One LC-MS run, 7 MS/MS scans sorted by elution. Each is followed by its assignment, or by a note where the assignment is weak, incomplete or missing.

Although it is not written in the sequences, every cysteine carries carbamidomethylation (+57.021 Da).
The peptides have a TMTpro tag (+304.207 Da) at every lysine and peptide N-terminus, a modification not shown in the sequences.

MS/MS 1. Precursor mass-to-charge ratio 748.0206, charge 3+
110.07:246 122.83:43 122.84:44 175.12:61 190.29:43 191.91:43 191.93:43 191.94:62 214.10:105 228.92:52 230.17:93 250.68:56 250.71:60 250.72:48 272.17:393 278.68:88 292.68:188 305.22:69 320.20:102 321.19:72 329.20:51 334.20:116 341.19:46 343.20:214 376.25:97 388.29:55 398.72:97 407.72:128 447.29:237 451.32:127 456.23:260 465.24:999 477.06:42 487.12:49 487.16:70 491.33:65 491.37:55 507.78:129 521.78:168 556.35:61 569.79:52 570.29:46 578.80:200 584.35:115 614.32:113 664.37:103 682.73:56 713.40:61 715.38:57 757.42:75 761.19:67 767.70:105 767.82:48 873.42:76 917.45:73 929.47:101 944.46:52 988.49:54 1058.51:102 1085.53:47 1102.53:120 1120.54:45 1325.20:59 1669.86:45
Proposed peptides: {"AAHTEDINACTLTTS[Phospho]PR": 0.95}
Molecular formula: C83[13C]7H150N25[15N]2O35PS | Calculated monoisotopic mass: 2241.0422 Da | Error: -1.0 ppm | Observed mass: 2241.040 Da
Ion assignments: Imm-H = 110.07; y1 = 175.12; y2 = 272.17; b3^2 = 292.68; tag ion = 305.22; b4-H2O^2 = 334.20; y3-H3PO4 = 341.19; b4^2 = 343.20; b1 = 376.25; b5-H2O^2 = 398.72; b5^2 = 407.72; b2 = 447.29; b6-H2O^2 = 456.23; b6^2 = 465.24; b7^2 = 521.78; a3 = 556.35; b8-H2O^2 = 569.79; b8-NH3^2 = 570.29; b8^2 = 578.80; b3 = 584.35; b9^2 = 614.32; y7-H3PO4 = 757.42; y8-H3PO4 = 917.45; b6 = 929.47; y9-H3PO4 = 988.49; y10-H3PO4 = 1102.53

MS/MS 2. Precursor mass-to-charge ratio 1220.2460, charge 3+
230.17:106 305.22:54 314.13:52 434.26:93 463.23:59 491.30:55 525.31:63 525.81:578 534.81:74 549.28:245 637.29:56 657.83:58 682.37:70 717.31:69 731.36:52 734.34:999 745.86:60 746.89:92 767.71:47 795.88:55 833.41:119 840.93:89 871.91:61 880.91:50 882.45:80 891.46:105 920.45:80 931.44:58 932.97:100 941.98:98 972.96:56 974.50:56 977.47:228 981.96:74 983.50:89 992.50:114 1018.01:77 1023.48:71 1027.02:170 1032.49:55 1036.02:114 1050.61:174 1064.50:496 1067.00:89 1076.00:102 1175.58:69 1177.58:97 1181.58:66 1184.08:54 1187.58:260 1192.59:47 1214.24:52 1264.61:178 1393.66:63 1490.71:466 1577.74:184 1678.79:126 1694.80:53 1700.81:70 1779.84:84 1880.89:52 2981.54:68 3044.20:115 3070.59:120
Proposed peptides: {"EDKS[Phospho]PSEESTTTTSPESISGSVPSSGSSGR": 0.95}
Molecular formula: C133[13C]14H243N36[15N]4O65P | Calculated monoisotopic mass: 3657.7028 Da | Error: +3.7 ppm | Observed mass: 3657.716 Da
Ion assignments: tag ion = 305.22; int. PSE = 314.13; b1 = 434.26; y5 = 463.23; b3^2 = 491.30; b4-H3PO4^2 = 525.81; b2 = 549.28; y7 = 637.29; b6-H2O^2 = 657.83; b7-H3PO4^2 = 682.37; y8-NH3 = 717.31; b7^2 = 731.36; y8 = 734.34; y16^2 = 745.86; b8-H3PO4^2 = 746.89; b8^2 = 795.88; y9 = 833.41; b10-H3PO4^2 = 840.93; b10-H2O^2 = 880.91; b11-H3PO4^2 = 891.46; y10 = 920.45; b11-H2O^2 = 931.44; b12-H3PO4^2 = 941.98; y11 = 977.47; b12-H2O^2 = 981.96; b13-H3PO4^2 = 992.50; b13-H2O^2 = 1032.49; b14-H3PO4^2 = 1036.02; b4-H3PO4 = 1050.61; y12 = 1064.50; b14-H2O^2 = 1076.00; y13 = 1177.58; p-H3PO4^3 = 1187.58; b17-H3PO4^2 = 1192.59; p-H2O^3 = 1214.24; y14 = 1264.61; y15 = 1393.66; y16 = 1490.71; y17 = 1577.74; y18 = 1678.79; y19 = 1779.84; y20 = 1880.89

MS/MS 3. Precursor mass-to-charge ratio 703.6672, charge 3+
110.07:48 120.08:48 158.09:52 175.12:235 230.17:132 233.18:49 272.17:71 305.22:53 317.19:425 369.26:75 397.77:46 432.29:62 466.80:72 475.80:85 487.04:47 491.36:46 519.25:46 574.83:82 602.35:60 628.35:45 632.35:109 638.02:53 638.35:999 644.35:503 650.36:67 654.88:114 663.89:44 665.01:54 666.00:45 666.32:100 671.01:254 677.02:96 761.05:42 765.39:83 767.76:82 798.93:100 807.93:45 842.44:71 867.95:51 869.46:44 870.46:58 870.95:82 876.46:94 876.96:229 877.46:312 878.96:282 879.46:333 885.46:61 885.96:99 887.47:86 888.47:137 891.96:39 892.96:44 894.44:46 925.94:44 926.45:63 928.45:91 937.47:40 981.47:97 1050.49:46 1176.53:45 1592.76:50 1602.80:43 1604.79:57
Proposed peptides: {"KGS[Phospho]S[Phospho]SEVFSDAAR": 0.60, "KGS[Phospho]SS[Phospho]EVFSDAAR": 0.35}
Observed mass: 2107.980 Da
Ion assignments for the first candidate: Imm-F = 120.08; y1-NH3 = 158.09; y1 = 175.12; tag ion = 305.22; y3 = 317.19; b1^2 = 369.26; b2^2 = 397.77; b3-H3PO4^2 = 432.29; y5 = 519.25; y6 = 666.32; p-H3PO4^3 = 671.01; y7 = 765.39; y8 = 894.44; y9 = 981.47; y10-H3PO4 = 1050.49

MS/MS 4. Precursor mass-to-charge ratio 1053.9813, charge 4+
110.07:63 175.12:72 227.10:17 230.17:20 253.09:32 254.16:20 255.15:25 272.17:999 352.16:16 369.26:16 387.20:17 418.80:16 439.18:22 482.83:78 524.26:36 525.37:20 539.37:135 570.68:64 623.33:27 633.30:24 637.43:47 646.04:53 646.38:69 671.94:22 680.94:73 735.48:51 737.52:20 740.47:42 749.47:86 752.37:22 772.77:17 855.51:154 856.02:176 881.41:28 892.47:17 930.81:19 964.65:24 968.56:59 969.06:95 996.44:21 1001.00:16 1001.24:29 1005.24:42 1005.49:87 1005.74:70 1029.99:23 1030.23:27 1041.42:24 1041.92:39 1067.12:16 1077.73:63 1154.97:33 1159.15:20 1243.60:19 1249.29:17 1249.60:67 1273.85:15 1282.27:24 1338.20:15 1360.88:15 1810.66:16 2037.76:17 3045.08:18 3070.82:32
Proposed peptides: {"KVQIPVSHPDPEPVS[Phospho]DNEDDS[Phospho]YDEEVHDPR": 0.50, "KVQIPVSHPDPEPVS[Phospho]DNEDDSY[Phospho]DEEVHDPR": 0.25, "KVQIPVSHPDPEPVSDNEDDS[Phospho]Y[Phospho]DEEVHDPR": 0.20}
Observed mass: 4211.896 Da
Ion assignments for the first candidate: Imm-H = 110.07; y1 = 175.12; int. PE = 227.10; int. HD = 253.09; y2-H2O = 254.16; y2-NH3 = 255.15; y2 = 272.17; int. VHD = 352.16; b1^2 = 369.26; y3 = 387.20; b2^2 = 418.80; int. PDPE = 439.18; b3^2 = 482.83; y4 = 524.26; b4^2 = 539.37; b10^3 = 570.68; y5 = 623.33; int. PVSHPD = 633.30; b6^2 = 637.43; b12^3 = 646.04; b12^3 M+1 = 646.38; b7-H2O^2 = 671.94; b7^2 = 680.94; b1 = 737.52; b8-H2O^2 = 740.47; b8^2 = 749.47; y6 = 752.37; b10^2 = 855.51; b10^2 M+1 = 856.02; y7 = 881.41; b3 = 964.65; b12^2 = 968.56; b12^2 M+1 = 969.06; y8 = 996.44; b4 = 1077.73; b6 = 1273.85; b7 = 1360.88

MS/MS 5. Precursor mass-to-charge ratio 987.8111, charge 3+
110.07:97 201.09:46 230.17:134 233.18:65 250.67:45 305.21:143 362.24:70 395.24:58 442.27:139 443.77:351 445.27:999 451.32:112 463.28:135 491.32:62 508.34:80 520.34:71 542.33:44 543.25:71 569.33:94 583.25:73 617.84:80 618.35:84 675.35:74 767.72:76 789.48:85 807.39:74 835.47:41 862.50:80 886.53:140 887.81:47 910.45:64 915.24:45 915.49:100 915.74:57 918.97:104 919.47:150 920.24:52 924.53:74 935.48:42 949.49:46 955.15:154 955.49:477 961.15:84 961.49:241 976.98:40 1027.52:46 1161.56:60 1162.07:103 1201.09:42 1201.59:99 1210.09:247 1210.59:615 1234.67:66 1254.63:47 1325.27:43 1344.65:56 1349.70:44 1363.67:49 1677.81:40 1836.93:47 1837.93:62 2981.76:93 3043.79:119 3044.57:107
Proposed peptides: {"GT[Phospho]PPWSDGLTTDDSERPQEGK": 0.90}
Molecular formula: C111[13C]14H196N29[15N]4O47P | Calculated monoisotopic mass: 2960.4050 Da | Error: +2.2 ppm | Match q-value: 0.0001 | Observed mass: 2960.411 Da
Ion assignments: tag ion = 305.21; b1 = 362.24; b2-H3PO4 = 445.27; y1 = 451.32; y2-NH3 = 491.32; y2 = 508.34; b3-H3PO4 = 542.33; b2 = 543.25; int. PPWSD = 583.25; y8^2 = 617.84; y8^2 M+1 = 618.35; y9^2 = 675.35; y5 = 862.50; y14-NH3^2 = 910.45; y14^2 = 918.97; y14^2 M+1 = 919.47; p-H3PO4^3 = 955.15; p-H3PO4^3 M+1 = 955.49; b7-H3PO4 = 1027.52; y18^2 = 1161.56; y18^2 M+1 = 1162.07; y19-H2O^2 = 1201.09; y19-NH3^2 = 1201.59; y19^2 = 1210.09; y19^2 M+1 = 1210.59; y8 = 1234.67; y9 = 1349.70; y14 = 1836.93; y14 M+1 = 1837.93

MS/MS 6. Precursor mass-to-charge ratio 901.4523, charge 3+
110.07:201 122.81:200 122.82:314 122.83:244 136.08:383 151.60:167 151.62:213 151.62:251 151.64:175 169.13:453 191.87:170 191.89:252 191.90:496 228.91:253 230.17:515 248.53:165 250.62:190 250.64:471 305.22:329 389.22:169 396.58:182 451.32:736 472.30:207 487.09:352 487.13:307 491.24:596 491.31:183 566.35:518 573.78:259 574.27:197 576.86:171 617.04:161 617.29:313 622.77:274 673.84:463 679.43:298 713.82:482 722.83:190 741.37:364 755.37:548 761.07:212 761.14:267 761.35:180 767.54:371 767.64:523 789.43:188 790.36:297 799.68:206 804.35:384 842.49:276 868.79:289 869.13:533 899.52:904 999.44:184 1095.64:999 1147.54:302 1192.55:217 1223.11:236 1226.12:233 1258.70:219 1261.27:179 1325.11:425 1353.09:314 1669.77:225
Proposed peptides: {"S[Phospho]DRGSGQGDSLYPVGYLDK": 0.50, "SDRGS[Phospho]GQGDSLYPVGYLDK": 0.50}
Observed mass: 2701.335 Da
Ion assignments for the first candidate: Imm-Y = 136.08; tag ion = 305.22; y1 = 451.32; y2 = 566.35; b9-H3PO4^2 = 573.78; b10-H3PO4^2 = 617.29; b9^2 = 622.77; b11-H3PO4^2 = 673.84; y3 = 679.43; b11-H2O^2 = 713.82; b11^2 = 722.83; b12-H3PO4^2 = 755.37; b5-H3PO4 = 789.43; b12^2 = 804.35; y4 = 842.49; p-H3PO4^3 = 868.79; p-H3PO4^3 M+1 = 869.13; y5 = 899.52; y7 = 1095.64; y8 = 1258.70

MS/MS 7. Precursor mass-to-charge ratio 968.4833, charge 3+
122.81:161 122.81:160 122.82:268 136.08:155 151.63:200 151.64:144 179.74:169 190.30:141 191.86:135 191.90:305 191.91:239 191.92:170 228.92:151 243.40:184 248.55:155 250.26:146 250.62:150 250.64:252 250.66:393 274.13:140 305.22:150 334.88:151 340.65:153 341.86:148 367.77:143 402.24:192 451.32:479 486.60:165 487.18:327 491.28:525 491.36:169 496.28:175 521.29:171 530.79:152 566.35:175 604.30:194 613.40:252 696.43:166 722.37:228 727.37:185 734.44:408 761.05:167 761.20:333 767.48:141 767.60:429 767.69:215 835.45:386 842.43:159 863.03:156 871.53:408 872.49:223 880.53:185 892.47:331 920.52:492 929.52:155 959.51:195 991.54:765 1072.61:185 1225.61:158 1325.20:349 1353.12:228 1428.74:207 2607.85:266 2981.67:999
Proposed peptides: {"SESGGLGVSM[Oxidation]VEYVLSSS[Phospho]PADK": 0.60, "SESGGLGVSM[Oxidation]VEYVLS[Phospho]SSPADK": 0.15, "SESGGLGVSM[Oxidation]VEYVLSS[Phospho]SPADK": 0.10}
Observed mass: 2902.428 Da
Ion assignments for the first candidate: Imm-Y = 136.08; tag ion = 305.22; y5-H3PO4^2 = 402.24; y1 = 451.32; b2 = 521.29; y2 = 566.35; b5 = 722.37; y4 = 734.44; b6 = 835.45; b7 = 892.47; b8 = 991.54; b10 = 1225.61

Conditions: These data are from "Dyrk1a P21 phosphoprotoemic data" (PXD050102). Material from Mus musculus was analysed. Recorded for this sample: material: whole brain; time: postnatal day 21; extract: phosphopeptide immunoaffinity enrichment. Proteins were subjected to digestion with trypsin. The instrument was Orbitrap Fusion, and the fragmentation method was HCD.